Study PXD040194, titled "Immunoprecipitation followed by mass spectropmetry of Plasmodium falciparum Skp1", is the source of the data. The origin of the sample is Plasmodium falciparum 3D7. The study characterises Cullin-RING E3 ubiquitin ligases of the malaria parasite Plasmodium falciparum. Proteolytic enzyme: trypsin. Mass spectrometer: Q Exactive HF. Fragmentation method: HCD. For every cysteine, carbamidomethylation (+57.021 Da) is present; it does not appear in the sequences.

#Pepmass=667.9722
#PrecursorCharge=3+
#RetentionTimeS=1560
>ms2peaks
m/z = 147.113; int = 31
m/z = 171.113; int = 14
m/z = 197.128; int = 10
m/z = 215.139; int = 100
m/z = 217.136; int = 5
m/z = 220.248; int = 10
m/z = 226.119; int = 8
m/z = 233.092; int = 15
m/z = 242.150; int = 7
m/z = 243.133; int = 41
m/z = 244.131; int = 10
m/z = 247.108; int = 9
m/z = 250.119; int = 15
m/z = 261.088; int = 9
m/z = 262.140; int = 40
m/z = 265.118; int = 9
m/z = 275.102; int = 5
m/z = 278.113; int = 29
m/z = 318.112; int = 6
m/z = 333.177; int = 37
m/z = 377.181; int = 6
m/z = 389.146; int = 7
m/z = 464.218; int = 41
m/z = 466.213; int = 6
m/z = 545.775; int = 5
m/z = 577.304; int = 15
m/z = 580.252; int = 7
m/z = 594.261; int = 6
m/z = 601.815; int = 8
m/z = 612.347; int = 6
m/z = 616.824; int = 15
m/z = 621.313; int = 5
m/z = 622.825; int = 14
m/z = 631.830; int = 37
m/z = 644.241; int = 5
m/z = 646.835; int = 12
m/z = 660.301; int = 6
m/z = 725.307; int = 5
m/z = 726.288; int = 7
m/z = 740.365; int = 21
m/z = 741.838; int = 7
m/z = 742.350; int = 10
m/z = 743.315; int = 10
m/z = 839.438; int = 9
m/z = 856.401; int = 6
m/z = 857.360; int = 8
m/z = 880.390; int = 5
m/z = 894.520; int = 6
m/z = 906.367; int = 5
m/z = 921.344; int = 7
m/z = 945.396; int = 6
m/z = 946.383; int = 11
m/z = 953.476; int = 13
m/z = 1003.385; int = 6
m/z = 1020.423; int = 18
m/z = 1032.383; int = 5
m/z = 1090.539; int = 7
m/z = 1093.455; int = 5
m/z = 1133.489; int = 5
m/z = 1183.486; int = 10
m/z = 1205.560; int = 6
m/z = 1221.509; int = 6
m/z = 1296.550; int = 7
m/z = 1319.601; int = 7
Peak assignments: y1 = 147.113, a2 = 215.139, b2 = 243.133, y2-H2O = 244.131, internal-YN-CO = 250.119, y2 = 262.140, internal-YN = 278.113, internal-MAD = 318.112, y3 = 333.177, internal-NVY = 377.181, y4 = 464.218, y9(2+) = 545.775, y5 = 577.304, y11(2+) = 660.301, y6 = 740.365, y12(2+) = 741.838, y7 = 839.438, y14(2+) = 880.390, y8 = 953.476, y9 = 1090.539, y10 = 1205.560, y11 = 1319.601
Suggested sequence: LEYNYNS(+27.99)HNVYIMADK - 0.90
Modified residues: formylation on S7; Calculated mass: 2000.8938 Da; Precursor mass error: +0.5 ppm; Share of listed intensity explained: 55%; Cleavages seen: 13 of 15; From protein: Green fluorescent protein (GFP, P42212); Protein's organism: Aequorea victoria; Neutral mass: 2000.895 Da; Stretches of unproven order: L1-E2, Y3-N4